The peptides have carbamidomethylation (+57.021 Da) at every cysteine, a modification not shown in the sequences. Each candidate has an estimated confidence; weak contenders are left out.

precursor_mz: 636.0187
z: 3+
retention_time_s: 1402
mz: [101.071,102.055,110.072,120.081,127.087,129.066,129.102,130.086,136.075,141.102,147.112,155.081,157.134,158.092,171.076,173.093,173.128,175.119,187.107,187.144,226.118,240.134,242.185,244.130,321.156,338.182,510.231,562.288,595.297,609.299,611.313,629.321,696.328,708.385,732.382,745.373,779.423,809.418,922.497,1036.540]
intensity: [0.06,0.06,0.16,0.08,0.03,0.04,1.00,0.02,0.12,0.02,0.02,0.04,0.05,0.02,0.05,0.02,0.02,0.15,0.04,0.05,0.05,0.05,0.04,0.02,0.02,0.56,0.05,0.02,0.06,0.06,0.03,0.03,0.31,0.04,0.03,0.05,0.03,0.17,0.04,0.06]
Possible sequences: {"IKKDEKQNLLSVGDYR": "almost certain, 98%"}
Molecular formula: C83H140N24O27
Theoretical neutral mass: 1905.0320 Da
Intensity explained: 47%
Bonds covered: 9 of 15
Protein match: SWI/SNF-related matrix-associated actin-dependent regulator of chromatin subfamily A member 5 (SMARCA5, O60264)
Position in protein: 127-142
Neutral mass: 1905.034 Da
Order not fixed by the main ion series: I1-K2, K3-Q7, G13-D14
Fragment ions:
| m/z | ion |
|---|---|
| 101.071 | immonium Q |
| 102.055 | immonium E |
| 136.075 | immonium Y |
| 158.092 | y1-NH3 |
| 175.119 | y1 |
| 187.107 | internal SV |
| 242.185 | b2 |
| 244.130 | internal KD |
| 321.156 | y2-NH3 |
| 338.182 | y2 |
| 510.231 | y4 |
| 609.299 | y5 |
| 696.328 | y6 |
| 809.418 | y7 |
| 922.497 | y8 |
| 1036.540 | y9 |

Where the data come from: The sample derives from Homo sapiens. Experimental condition: material: primary fibroblasts; treatment: untreated control; extract: nuclear protein fraction; method: LC-MS/MS Q Exactive, data-dependent, label-free. Protease used: trypsin. Peptides were fragmented with HCD.